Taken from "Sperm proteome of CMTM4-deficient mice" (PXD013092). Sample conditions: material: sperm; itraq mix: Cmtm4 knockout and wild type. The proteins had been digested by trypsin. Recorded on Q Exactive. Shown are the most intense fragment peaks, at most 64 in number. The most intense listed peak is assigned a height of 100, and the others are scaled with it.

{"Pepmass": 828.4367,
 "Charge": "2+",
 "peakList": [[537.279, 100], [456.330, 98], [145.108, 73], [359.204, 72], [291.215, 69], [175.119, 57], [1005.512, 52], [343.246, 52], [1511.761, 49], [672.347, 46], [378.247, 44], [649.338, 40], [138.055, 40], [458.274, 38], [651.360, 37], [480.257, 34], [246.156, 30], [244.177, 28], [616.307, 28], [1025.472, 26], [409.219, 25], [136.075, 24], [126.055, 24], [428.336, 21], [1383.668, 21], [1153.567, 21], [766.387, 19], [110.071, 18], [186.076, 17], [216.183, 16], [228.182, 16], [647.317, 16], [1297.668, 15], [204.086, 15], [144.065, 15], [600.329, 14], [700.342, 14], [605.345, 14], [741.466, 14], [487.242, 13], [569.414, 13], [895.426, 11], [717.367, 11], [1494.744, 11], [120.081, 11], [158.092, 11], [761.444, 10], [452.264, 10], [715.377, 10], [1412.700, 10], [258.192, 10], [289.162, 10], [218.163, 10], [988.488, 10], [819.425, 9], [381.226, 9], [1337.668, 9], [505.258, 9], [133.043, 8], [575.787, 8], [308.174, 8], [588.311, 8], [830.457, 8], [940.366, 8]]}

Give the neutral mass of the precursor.
Multiplying (m/z − 1.00728) by 2 gives a neutral mass of 1654.859 Da.

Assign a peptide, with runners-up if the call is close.
[+144.1021]-VDVFREDLC[+57.0215]SK[+144.1021] - very strong, 99%

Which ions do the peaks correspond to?
120.081 imm F
133.043 imm C(cam)
145.108 cleaved tag
216.183 a1
244.177 b1
291.215 y1
359.204 b2
378.247 y2
381.226 b5 2+
458.274 b3
605.345 b4
649.338 y9 2+
651.360 y4
761.444 b5
766.387 y5
819.425 prec-H2O 2+
895.426 y6
988.488 b7-NH3
1005.512 b7
1297.668 y9
1412.700 y10

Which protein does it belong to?
Proteasome activator complex subunit 1 (Psme1, P97371), residues 14 to 24.

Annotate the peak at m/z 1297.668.
Identity of m/z 1297.668: y9 - the last 9 residues (VFREDLCSK), charge 1+.

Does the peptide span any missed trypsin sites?
1; cleavage was missed after R5.

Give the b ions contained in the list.
b1, b2, b3, b4, b5 and b7.